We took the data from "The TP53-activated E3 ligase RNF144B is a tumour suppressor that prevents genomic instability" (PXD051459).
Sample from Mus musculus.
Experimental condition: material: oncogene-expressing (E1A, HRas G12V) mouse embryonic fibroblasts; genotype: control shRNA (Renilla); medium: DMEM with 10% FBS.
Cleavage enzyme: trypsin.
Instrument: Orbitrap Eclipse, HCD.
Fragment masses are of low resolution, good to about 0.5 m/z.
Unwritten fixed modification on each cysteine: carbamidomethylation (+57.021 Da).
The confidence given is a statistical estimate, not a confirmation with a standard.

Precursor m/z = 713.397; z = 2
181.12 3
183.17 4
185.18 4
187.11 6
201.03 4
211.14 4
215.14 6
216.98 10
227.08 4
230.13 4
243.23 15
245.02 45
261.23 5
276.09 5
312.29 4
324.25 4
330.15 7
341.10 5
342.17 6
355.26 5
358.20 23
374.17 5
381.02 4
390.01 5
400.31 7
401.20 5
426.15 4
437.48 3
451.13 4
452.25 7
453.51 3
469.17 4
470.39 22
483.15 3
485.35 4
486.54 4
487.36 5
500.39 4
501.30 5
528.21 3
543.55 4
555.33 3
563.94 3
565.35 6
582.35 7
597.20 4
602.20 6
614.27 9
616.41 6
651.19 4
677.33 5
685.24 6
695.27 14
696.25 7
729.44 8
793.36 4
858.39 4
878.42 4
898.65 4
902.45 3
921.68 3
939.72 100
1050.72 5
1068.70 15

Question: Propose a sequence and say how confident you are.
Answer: DELEPLLQLVEK, 99%

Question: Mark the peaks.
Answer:
216.98: a2
227.08: b2-H2O
245.02: b2
276.09: y2
330.15: a3
358.20: b3
469.17: b4-H2O
470.39: y8^2 or y4-H2O
487.36: b4
616.41: y5
729.44: y6
939.72: y8
1050.72: y9-H2O
1068.70: y9

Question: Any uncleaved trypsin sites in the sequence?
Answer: Missed cleavages: none.

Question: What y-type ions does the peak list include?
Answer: y2, y5, y6, y8 and y9.